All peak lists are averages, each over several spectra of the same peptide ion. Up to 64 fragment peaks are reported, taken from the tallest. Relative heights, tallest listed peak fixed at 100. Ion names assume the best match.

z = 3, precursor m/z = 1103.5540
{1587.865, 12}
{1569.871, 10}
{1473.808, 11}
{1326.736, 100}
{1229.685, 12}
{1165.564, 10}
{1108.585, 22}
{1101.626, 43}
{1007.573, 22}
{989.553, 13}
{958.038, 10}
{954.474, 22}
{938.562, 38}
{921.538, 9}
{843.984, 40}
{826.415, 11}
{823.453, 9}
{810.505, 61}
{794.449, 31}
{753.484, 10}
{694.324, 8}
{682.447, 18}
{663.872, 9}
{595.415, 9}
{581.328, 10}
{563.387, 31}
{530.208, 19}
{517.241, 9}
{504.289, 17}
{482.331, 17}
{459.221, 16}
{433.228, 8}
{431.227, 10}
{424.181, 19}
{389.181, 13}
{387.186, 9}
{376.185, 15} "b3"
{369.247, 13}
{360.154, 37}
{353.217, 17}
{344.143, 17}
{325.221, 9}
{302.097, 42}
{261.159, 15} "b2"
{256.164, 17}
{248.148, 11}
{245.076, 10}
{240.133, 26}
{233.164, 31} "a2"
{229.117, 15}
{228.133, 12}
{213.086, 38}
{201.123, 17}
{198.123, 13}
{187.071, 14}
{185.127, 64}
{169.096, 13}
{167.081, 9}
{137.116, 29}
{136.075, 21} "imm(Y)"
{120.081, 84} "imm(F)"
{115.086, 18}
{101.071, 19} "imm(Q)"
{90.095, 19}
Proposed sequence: FLDEK(deam)GQQPNPDF(deam)VLNFPQYQGASILLAR(cit)
Match probability: 0.55

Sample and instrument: In terms of species, the sample is from Escherichia coli. Fragmentation | HCD.